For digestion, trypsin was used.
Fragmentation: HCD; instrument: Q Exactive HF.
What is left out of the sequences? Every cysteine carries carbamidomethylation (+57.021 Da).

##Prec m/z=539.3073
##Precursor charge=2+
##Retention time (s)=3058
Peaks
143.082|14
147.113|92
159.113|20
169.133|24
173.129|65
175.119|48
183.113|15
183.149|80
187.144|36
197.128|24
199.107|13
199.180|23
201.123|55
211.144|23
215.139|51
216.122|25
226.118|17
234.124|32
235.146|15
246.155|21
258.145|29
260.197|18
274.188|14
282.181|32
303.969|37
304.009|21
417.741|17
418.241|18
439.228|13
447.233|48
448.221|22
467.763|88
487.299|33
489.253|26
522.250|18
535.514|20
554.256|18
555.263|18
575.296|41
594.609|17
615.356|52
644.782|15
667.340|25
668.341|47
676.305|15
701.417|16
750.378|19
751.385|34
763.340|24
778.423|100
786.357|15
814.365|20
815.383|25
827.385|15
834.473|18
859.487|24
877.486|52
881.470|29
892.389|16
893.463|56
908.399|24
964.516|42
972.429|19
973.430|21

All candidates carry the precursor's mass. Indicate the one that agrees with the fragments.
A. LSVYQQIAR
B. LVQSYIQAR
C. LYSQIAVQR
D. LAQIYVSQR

The peptide is LSVYQQIAR (A). b and y ions matched in the spectrum: 8 for A, 4 for B, 2 for C and 2 for D.

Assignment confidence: confident
Fragment matches: y6+ at 778.42, a2+ at 173.13, b2+ at 201.12, y5+ at 615.36, y7+ at 877.49, y1+ at 175.12, y8+ at 964.52, y4+ at 487.30, b3-H2O+ at 282.18, y2+ at 246.16, b2-H2O+ at 183.11